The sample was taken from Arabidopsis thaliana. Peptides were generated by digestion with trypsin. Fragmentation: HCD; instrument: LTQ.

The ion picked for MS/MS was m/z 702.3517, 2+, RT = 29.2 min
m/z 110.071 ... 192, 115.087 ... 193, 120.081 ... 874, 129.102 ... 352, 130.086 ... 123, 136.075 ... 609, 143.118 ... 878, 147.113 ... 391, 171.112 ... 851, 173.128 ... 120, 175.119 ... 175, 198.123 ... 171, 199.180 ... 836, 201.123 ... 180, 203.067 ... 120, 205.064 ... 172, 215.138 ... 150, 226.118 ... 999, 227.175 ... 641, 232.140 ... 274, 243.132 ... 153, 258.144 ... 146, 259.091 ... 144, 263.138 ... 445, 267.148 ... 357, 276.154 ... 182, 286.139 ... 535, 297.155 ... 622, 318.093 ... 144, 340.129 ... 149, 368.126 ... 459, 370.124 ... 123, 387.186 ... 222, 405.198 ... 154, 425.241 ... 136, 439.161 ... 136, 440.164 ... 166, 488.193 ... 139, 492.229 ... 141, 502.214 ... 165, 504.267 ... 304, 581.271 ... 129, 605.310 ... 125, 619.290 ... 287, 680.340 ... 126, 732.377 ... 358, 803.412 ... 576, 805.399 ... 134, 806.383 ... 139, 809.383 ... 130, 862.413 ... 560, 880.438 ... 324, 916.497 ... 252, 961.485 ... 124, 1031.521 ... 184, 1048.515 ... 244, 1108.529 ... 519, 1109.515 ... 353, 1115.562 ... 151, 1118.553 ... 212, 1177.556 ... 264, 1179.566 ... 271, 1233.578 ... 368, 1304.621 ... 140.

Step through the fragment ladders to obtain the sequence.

Precursor (2+) at m/z 702.3517: neutral mass 1402.689 Da.

With water plus a proton (19.018) as the starting point, the y ladder from the C-terminus reads:
y1 147.113: +128.095 = K
y2 276.154: +129.041 = E
y3 405.198: +129.044 = E
y4 504.267: +99.069 = V
y5 619.290: +115.023 = D
y6 732.377: +113.087 = L/I
y7 803.412: +71.035 = A
y8 916.497: +113.085 = L/I
y9 1031.521: +115.024 = D
y10 1118.553: +87.032 = S
y11 1233.578: +115.025 = D
y12 1304.621: +71.043 = A
Difference between MH+ and the last y ion: 99.08 = V

From a start of one proton (1.007), the b ions read from the N-terminal end:
b2 171.112: +170.105 = a mass that would fit A + V, or G + L/I
b3 286.139: +115.027 = D
b5 488.193: +202.054 = a mass that would fit D + S

Answer: the peptide is VADSDLALDVEEK, with calculated mass 1402.683 Da. The mass differences alone cannot distinguish L from I.

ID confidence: 0.99
Identified fragments:
a2	143.118
b2	171.112
y7	803.412
b3	286.139
y1	147.113
y11	1233.578
y6	732.377
y1-H2O	129.102
y4	504.267
y5	619.290
y8	916.497
y3-H2O	387.186
y10	1118.553
y9	1031.521
y2	276.154
y3	405.198
a3	258.144
int DSD	318.093
y12	1304.621
b5	488.193
y1-NH3	130.086
Probably mixed in: ILESVGAEIDETK, charge 2, m/z 702.37; its peaks: b2 227.175, y4 492.229, y5 605.310, y8 862.413, y9 961.485, y10 1048.515, y11 1177.556